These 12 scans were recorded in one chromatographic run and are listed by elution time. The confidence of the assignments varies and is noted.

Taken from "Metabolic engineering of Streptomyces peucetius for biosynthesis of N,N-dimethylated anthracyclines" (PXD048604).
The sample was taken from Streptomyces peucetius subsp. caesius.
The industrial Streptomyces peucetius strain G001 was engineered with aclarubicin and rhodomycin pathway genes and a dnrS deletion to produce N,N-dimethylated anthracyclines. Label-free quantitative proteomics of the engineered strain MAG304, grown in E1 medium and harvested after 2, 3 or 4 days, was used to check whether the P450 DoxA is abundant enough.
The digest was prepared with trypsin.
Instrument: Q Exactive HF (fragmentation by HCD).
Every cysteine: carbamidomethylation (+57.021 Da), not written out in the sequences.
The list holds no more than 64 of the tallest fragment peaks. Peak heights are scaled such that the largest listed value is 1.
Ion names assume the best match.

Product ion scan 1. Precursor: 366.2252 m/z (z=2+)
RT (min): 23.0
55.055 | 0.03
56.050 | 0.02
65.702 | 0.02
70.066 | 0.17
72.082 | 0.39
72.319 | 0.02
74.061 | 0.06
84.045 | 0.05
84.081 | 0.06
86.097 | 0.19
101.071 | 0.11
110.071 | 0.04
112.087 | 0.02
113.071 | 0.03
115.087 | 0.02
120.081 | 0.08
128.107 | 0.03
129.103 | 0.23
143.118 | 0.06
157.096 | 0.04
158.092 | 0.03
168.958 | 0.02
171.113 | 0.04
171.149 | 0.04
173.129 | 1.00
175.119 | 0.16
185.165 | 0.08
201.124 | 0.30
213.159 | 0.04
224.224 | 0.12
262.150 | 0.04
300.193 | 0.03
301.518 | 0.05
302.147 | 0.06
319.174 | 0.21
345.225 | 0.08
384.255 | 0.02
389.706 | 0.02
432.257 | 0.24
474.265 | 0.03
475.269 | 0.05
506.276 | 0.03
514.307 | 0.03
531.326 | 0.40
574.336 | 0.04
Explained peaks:
y1 +R	175.12
y2 +S	262.15
y3 +G	319.17
y4 +I	432.26
y5 +V	531.33
b2 +TV	201.12
b3 +V	300.19
y1-NH3	158.09
y3-NH3	302.15
a1	74.06
a2	173.13
internal IG-CO	143.12
internal IG	171.11
internal VI-CO	185.17
internal VI	213.16
immonium V	72.08
immonium L/I	86.10
immonium R-NH3	112.09
Possible sequences:
#1 TVVIGSR | 70%
#2 TVVLGSR | 30%
Precursor neutral mass: 730.436 Da

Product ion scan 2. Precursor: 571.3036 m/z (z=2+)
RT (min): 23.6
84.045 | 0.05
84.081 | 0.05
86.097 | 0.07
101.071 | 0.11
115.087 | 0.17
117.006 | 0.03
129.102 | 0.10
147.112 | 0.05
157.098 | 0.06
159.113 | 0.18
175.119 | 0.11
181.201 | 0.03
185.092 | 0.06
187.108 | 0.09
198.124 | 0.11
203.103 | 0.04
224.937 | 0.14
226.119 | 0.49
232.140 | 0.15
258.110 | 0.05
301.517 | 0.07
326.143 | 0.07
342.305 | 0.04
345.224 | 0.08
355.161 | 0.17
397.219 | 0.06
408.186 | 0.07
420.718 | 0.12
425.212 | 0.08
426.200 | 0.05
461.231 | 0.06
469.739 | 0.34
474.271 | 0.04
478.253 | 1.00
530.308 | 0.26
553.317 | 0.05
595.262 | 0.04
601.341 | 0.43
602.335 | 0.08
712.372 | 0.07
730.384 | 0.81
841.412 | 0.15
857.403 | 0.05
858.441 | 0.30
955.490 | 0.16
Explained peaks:
y1 +R	175.12
y2 +G	232.14
y3 +I	345.22
y5 +GQ	530.31
y6 +A	601.34
y7 +E	730.38
y8 +Q	858.44
y9 +P	955.49
y9²⁺	478.25
b2 +VS	187.11
y7-H2O	712.37
y8-NH3	841.41
y8-H2O²⁺	420.72
y9-NH3²⁺	469.74
a2	159.11
internal SP-CO	157.10
internal SP	185.09
internal PQ-CO	198.12
internal PQ	226.12
internal QE	258.11
internal PQE	355.16
internal PQEA	426.20
immonium E-H2O	84.05
immonium L/I	86.10
immonium Q	101.07
Possible sequences:
#1 VSPQEAGQIGR | 99%
PTMs: none; Precursor error: +3.4 ppm; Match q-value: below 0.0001; Precursor neutral mass: 1140.593 Da

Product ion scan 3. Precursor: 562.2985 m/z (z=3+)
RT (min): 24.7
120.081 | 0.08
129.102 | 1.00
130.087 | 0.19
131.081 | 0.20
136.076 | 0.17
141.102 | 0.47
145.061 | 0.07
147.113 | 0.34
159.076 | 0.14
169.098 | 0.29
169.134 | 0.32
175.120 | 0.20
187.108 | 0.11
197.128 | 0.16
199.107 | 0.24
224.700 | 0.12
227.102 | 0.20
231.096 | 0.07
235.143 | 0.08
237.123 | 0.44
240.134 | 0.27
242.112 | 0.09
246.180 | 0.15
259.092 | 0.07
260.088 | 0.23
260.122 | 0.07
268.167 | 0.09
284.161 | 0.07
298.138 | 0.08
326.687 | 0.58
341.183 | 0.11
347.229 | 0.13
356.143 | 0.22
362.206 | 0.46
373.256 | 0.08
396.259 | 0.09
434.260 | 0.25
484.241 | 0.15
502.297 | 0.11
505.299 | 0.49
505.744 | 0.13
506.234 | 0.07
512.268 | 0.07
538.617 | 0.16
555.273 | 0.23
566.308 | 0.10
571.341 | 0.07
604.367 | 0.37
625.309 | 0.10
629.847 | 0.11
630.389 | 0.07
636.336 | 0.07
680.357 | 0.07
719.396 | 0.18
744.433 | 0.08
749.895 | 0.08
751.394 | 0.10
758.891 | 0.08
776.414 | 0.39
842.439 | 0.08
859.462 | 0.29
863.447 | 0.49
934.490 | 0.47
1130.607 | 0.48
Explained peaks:
y1 +K	147.11
y2 +V	246.18
y3 +T	347.23
y4 +S	434.26
y5 +A	505.30
y6 +V	604.37
y7 +D	719.40
y8 +G	776.41
y9 +S	863.45
y10 +A	934.49
y12 +PV	1130.61
y13²⁺ +K	629.85
y15²⁺ +EE	758.89
y16³⁺ +P	538.62
b2 +AP	169.10
b3 +E	298.14
b5 +EK	555.27
b7 +PV	751.39
y1-H2O	129.10
y1-NH3	130.09
y15-H2O²⁺	749.90
a2	141.10
internal AS-CO	131.08
internal SG	145.06
internal AS	159.08
internal PV-CO	169.13
internal PV	197.13
internal PE-CO	199.11
internal PE	227.10
internal EE-CO	231.10
internal AST-H2O	242.11
internal EE	259.09
internal SGD	260.09
internal AST	260.12
internal PVA	268.17
internal PEE	356.14
internal KPVA	396.26
internal PEEK	484.24
internal PEEKPV	680.36
Possible sequences:
#1 APEEKPVASGDVASTVK | 99%
PTMs: none; Precursor error: +3.4 ppm; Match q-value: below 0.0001; Precursor neutral mass: 1683.874 Da

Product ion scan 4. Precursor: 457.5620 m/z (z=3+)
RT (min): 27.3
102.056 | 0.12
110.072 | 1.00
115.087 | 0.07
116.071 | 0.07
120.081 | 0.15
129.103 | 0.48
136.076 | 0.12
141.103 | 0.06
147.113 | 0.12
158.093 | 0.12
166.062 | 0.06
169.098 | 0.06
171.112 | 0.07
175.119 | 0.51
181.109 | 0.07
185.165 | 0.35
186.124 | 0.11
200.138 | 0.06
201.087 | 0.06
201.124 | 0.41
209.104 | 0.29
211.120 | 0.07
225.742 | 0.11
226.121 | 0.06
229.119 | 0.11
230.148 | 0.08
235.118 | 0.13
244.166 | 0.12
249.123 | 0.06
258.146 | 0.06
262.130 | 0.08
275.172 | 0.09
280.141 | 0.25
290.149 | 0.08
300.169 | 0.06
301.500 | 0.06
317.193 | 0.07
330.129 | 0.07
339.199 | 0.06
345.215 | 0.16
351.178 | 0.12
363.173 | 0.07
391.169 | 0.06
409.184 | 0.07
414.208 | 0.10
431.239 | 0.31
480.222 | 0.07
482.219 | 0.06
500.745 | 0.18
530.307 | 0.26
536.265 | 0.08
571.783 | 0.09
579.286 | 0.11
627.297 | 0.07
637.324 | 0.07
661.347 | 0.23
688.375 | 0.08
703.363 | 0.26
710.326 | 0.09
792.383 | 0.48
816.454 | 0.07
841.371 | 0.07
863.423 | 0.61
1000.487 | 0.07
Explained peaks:
y1 +R	175.12
y3 +AA	317.19
y4 +N	431.24
y5 +V	530.31
y6 +M	661.35
y7 +M	792.38
y8 +A	863.42
y9 +H	1000.49
y9²⁺	500.75
y10²⁺ +A	536.27
y11²⁺ +A	571.78
b2 +VE	229.12
b6	579.29
b6²⁺	290.15
b7 +M	710.33
b8 +M	841.37
y1-NH3	158.09
y3-NH3	300.17
y4-NH3	414.21
y12-H2O²⁺	627.30
a2	201.12
internal AH-CO	181.11
internal EA	201.09
internal AH	209.10
internal AAH	280.14
internal AAHA	351.18
internal EAAH	409.18
immonium E	102.06
immonium H	110.07
Possible sequences:
#1 VEAAHAMMVNAAR | 99%
PTMs: none; Precursor error: +3.4 ppm; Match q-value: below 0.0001; Protein: Acyl-CoA dehydrogenase family protein (OGH68_31125, A0ABY6IES5); Residues: 308-320; Precursor neutral mass: 1369.664 Da

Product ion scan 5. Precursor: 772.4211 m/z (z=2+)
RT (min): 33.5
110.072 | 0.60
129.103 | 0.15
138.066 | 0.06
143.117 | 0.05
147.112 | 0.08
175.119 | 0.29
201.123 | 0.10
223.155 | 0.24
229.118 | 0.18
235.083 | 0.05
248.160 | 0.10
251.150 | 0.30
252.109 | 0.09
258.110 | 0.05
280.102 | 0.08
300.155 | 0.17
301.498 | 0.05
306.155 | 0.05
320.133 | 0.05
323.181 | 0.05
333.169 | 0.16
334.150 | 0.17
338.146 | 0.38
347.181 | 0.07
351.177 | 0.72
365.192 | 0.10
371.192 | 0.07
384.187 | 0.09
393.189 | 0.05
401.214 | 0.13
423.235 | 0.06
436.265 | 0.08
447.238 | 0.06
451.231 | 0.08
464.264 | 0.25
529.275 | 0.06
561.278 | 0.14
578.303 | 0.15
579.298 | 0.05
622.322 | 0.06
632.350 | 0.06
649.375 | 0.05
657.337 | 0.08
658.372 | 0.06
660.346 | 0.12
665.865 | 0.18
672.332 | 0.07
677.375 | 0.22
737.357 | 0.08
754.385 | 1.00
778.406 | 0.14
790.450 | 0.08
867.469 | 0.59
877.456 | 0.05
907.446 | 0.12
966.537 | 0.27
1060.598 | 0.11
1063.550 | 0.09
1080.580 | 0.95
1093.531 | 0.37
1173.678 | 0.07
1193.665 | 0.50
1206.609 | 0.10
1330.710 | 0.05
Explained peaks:
y1 +R	175.12
y3 +PE	401.21
y5 +GA	529.28
y6 +Q	657.34
y7 +P	754.39
y8 +L	867.47
y9 +V	966.54
y10 +N	1080.58
y11 +L	1193.67
y12 +H	1330.71
y12²⁺	665.87
b3 +VNH	351.18
b4 +L	464.26
b5 +N	578.30
b6 +V	677.38
b7 +L	790.45
y3-NH3	384.19
y7-NH3	737.36
y10-NH3	1063.55
b3-H2O	333.17
b3-NH3	334.15
b4-NH3	447.24
b5-NH3	561.28
b6-NH3	660.35
a3	323.18
a4	436.27
a6	649.38
internal HL-CO	223.16
internal HL	251.15
internal NH	252.11
internal NHL	365.19
immonium H	110.07
Possible sequences:
#1 VNHLNVLPQGAPER | 99%
PTMs: none; Precursor error: +0.6 ppm; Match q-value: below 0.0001; Precursor neutral mass: 1542.828 Da
Likely co-fragmented peptide: AEHIWEGVSSATTR (2+), giving b3 338.15, b4 451.23, y8 778.41, y9 907.45, y10 1093.53, y11 1206.61

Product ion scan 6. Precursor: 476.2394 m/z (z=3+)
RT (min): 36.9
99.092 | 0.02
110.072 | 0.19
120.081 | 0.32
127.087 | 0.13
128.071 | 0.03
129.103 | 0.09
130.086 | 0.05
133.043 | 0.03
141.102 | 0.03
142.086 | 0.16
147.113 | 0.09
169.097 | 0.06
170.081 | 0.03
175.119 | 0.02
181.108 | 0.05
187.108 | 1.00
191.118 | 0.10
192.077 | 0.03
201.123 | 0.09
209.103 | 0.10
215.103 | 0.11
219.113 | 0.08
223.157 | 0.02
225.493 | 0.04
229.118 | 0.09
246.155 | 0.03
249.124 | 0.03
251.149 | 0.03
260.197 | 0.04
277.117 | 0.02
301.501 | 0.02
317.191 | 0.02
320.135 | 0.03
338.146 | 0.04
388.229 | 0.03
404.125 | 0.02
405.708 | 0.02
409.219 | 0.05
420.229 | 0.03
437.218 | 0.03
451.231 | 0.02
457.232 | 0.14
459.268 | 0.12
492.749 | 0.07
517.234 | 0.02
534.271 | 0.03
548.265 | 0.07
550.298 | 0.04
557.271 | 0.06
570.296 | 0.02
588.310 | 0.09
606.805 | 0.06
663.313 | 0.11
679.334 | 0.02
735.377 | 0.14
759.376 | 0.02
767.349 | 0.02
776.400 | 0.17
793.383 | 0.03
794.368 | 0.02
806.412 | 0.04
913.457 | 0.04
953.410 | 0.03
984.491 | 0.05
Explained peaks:
y1 +K	147.11
y2 +L	260.20
y3 +C	420.23
y4 +N	534.27
y5 +E	663.31
y6 +L	776.40
y7 +H	913.46
y7²⁺	457.23
y8 +A	984.49
y8²⁺	492.75
y9²⁺ +E	557.27
y10²⁺ +V	606.81
b2 +DV	215.10
y1-H2O	129.10
y1-NH3	130.09
y6-NH3	759.38
y9-H2O²⁺	548.27
a2	187.11
internal AH-CO	181.11
internal VE-CO	201.12
internal AH	209.10
internal HL-CO	223.16
internal VE	229.12
internal HL	251.15
internal EAH-H2O	320.14
internal EAH	338.15
internal ENC	404.13
internal VEAH	437.22
internal EAHL	451.23
immonium H	110.07
immonium C(cam)	133.04
Possible sequences:
#1 DVVEAHLENCLK | 99%
PTMs: only the fixed ones; Precursor error: +2.9 ppm; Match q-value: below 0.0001; Precursor neutral mass: 1425.696 Da

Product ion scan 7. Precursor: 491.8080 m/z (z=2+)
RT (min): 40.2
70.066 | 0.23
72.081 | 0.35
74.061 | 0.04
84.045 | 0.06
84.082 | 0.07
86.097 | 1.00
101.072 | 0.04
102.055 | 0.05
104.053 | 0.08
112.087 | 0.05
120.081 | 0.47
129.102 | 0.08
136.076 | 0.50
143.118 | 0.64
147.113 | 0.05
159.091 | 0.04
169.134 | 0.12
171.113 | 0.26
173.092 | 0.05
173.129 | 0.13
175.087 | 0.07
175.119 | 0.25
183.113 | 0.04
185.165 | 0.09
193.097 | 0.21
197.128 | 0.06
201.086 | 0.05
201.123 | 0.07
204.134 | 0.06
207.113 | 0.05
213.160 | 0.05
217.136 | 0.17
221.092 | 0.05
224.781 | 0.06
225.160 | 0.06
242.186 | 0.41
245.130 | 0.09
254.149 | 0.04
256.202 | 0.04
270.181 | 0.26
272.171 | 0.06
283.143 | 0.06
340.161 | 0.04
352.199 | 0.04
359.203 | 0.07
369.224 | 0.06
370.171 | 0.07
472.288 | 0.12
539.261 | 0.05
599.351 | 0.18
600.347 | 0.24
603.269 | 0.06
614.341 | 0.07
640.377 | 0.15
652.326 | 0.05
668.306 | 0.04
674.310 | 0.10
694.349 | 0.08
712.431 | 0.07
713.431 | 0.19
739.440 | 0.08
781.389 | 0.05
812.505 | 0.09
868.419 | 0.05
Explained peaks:
y1 +R	175.12
y2 +P	272.17
y3 +S	359.20
y4 +L	472.29
y5 +Q	600.35
y6 +L	713.43
y7 +V	812.51
b2 +AV	171.11
b3 +V	270.18
a2	143.12
a3	242.19
internal LS-CO	173.13
internal LS-H2O	183.11
internal VL-CO	185.17
internal LS	201.12
internal VL	213.16
immonium P	70.07
immonium V	72.08
immonium Q-NH3	84.05
immonium L/I	86.10
immonium Q	101.07
immonium R-NH3	112.09
Possible sequences:
#1 AVVLQLSPR | 99%
PTMs: none; Precursor error: +4.4 ppm; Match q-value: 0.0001; Protein: MarR family transcriptional regulator (OGH68_23195, A0ABY6IDQ9); Residues: 109-117; Precursor neutral mass: 981.601 Da

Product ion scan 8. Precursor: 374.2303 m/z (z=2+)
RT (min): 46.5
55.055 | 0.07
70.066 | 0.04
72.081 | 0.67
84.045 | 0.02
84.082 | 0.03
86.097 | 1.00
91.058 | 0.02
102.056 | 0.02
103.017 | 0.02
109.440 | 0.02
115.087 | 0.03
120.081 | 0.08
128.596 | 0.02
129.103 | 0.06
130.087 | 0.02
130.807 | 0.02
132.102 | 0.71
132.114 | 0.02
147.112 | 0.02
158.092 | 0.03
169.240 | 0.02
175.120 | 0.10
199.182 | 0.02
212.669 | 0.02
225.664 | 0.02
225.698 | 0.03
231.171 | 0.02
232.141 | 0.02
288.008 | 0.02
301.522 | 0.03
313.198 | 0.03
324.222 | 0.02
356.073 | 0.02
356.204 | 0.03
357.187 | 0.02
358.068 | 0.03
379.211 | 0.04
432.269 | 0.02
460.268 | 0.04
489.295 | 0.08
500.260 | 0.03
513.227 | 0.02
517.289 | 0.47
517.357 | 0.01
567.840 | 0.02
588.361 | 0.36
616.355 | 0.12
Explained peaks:
y1 +L	132.10
y2 +V	231.17
b3 +RVG	313.20
b4 +F	460.27
b5 +G	517.29
b6 +V	616.36
b5-NH3	500.26
a4	432.27
a5	489.30
a6	588.36
immonium V	72.08
immonium L/I	86.10
immonium F	120.08
Possible sequences:
#1 RVGFGVL | 90%
PTMs: none; Precursor error: +2.9 ppm; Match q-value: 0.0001; Precursor neutral mass: 746.446 Da

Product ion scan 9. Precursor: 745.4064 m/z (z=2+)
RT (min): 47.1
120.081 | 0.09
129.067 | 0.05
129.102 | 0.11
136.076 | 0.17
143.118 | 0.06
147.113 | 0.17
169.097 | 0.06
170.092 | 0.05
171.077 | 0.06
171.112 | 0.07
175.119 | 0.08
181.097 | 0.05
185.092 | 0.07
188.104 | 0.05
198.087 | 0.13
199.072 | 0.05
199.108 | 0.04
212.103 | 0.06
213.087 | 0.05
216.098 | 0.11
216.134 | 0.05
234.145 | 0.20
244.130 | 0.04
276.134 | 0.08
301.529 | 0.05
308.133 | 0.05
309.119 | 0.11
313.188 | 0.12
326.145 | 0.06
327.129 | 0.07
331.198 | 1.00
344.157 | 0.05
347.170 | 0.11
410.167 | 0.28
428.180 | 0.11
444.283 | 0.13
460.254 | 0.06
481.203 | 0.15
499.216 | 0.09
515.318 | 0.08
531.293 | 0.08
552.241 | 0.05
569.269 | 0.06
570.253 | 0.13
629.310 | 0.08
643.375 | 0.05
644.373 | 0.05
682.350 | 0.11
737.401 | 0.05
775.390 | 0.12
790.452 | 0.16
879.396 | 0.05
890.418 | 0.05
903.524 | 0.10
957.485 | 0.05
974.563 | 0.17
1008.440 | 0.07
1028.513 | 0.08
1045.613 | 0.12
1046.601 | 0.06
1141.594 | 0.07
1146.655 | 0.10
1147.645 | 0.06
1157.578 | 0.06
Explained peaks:
y1 +K	147.11
y2 +S	234.15
y3 +P	331.20
y4 +L	444.28
y5 +A	515.32
y6 +Q	643.38
y7 +F	790.45
y8 +L	903.52
y9 +A	974.56
y10 +A	1045.61
y11 +T	1146.66
b2 +QS	216.10
b3 +Q	344.16
y1-H2O	129.10
y2-H2O	216.13
y3-H2O	313.19
b2-H2O	198.09
b2-NH3	199.07
b3-H2O	326.15
b3-NH3	327.13
b4-NH3	428.18
b5-NH3	499.22
b6-H2O	569.27
b6-NH3	570.25
b7-H2O	682.35
b9-H2O	957.49
b10-H2O	1028.51
b11-H2O	1141.59
a2	188.10
internal PS	185.09
internal TAA	244.13
internal FQ	276.13
internal FQA	347.17
internal ALFQ	460.25
immonium F	120.08
Possible sequences:
#1 QSQTAALFQALPSK | 99%
PTMs: none; Precursor error: +3.1 ppm; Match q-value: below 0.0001; Protein: Large ribosomal subunit protein uL10 (rplJ, A0ABY6I9W9); Residues: 144-157; Precursor neutral mass: 1488.798 Da

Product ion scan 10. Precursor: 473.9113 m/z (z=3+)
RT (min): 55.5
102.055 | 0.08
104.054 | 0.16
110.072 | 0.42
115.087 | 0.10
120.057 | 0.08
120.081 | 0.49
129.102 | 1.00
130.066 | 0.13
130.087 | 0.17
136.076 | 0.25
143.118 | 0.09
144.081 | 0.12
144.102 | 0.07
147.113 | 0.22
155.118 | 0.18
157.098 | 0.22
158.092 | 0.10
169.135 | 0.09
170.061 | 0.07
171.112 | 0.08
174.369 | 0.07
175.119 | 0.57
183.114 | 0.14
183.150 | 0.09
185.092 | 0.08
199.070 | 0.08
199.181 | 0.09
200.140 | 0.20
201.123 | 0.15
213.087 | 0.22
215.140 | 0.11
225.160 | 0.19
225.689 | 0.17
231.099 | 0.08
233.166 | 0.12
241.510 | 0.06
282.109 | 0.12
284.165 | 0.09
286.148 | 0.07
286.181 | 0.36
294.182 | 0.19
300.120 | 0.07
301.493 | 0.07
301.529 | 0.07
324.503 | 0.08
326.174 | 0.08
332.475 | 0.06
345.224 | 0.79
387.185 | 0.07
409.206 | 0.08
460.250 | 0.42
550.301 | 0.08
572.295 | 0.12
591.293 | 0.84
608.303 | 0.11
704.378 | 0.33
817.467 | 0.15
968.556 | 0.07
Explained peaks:
y1 +R	175.12
y3 +GL	345.22
y4 +D	460.25
y5 +M	591.29
y6 +I	704.38
y7 +L	817.47
b2 +GV	157.10
y1-NH3	158.09
a2	129.10
internal GL-CO	143.12
internal GL	171.11
internal TE-H2O	213.09
internal TE	231.10
immonium E	102.06
immonium M	104.05
Possible sequences:
#1 GVDTTELIMDGLR | 99%
PTMs: none; Precursor error: +3.2 ppm; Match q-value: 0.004; Protein: Acyl-CoA dehydrogenase family protein (OGH68_31125, A0ABY6IES5); Residues: 221-233; Precursor neutral mass: 1418.712 Da

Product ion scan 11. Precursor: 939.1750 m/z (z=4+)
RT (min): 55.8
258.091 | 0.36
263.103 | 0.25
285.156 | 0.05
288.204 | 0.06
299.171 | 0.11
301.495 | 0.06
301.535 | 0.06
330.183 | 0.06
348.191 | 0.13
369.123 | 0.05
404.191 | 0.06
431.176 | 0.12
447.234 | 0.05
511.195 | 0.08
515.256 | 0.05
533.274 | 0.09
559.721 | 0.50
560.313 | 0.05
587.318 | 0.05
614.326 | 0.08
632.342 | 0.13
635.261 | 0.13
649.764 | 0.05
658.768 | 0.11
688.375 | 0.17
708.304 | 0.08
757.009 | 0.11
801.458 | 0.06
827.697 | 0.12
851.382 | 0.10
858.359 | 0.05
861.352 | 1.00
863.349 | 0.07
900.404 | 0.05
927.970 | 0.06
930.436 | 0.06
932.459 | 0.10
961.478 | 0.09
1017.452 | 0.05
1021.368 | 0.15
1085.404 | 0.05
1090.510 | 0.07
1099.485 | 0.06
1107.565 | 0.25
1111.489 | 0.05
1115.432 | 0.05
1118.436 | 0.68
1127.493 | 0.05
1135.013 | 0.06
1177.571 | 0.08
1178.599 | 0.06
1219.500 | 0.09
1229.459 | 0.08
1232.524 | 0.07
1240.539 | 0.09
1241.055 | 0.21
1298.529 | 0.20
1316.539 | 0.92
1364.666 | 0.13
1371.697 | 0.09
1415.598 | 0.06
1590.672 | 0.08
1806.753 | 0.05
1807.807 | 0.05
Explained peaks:
y4	404.19
y6 +CA	635.26
y8 +PE	861.35
y8²⁺	431.18
y9 +C	1021.37
y9²⁺	511.20
y10 +P	1118.44
y10²⁺	559.72
y11 +T	1219.50
y12 +P	1316.54
y12²⁺	658.77
y13 +V	1415.60
y13²⁺	708.30
b3 +SFL	348.19
b5 +GQ	533.27
b6 +V	632.34
b10	1107.57
b12 +PC	1364.67
y12-H2O	1298.53
y12-H2O²⁺	649.76
b3-H2O	330.18
b5-H2O	515.26
b6-H2O	614.33
b16-H2O²⁺	930.44
b20-H2O²⁺	1111.49
internal PC	258.09
internal GQV	285.16
internal LGQ	299.17
Possible sequences:
#1 SFLGQVMTSRPCPQCQGFGTVVPTPCPECAGDGR | 90%
PTMs: only the fixed ones; Precursor error: +2.2 ppm; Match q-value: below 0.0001; Protein: Chaperone protein DnaJ (dnaJ, A0ABY6I510); Residues: 175-208; Precursor neutral mass: 3752.671 Da

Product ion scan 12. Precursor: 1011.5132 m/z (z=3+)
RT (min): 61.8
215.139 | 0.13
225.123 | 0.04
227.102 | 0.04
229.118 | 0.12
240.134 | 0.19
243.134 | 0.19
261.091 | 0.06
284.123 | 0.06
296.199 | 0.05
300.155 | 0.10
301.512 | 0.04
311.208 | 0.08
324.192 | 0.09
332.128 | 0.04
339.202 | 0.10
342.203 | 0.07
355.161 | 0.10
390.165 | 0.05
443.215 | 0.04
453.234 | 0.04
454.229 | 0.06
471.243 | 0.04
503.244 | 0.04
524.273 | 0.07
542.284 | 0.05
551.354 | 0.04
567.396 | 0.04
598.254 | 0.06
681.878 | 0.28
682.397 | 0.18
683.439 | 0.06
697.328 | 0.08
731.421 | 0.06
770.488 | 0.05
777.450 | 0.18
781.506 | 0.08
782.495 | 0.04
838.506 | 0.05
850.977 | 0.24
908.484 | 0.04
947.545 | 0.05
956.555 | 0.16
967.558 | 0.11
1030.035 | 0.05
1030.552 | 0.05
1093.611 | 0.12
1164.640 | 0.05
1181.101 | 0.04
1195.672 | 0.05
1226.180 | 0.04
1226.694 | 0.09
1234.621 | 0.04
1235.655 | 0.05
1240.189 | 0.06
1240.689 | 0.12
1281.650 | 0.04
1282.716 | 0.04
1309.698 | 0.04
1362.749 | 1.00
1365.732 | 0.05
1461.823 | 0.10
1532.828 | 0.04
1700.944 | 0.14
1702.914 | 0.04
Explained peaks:
y7	770.49
y9 +GE	956.56
y10 +H	1093.61
y11 +A	1164.64
y13 +PT	1362.75
y13²⁺	681.88
y14 +V	1461.82
y14²⁺	731.42
y15 +A	1532.83
y17 +PA	1700.94
y17²⁺	850.98
y18²⁺ +D	908.48
y20²⁺ +GW	1030.04
y25²⁺	1281.65
b2 +EL	243.13
b3 +V	342.20
b4 +E	471.24
b5 +A	542.28
b2-H2O	225.12
b3-H2O	324.19
b4-H2O	453.23
b5-H2O	524.27
a2	215.14
internal VE	229.12
internal PAA	240.13
internal ME	261.09
internal DPA	284.12
internal VEA	300.16
internal EAM	332.13
internal PAAV	339.20
internal DPAA	355.16
Possible sequences:
#1 ELVEAMETAGWDPAAVPTAHGEQVAAILR | 99%
PTMs: none; Precursor error: +3.4 ppm; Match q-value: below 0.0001; Precursor neutral mass: 3031.518 Da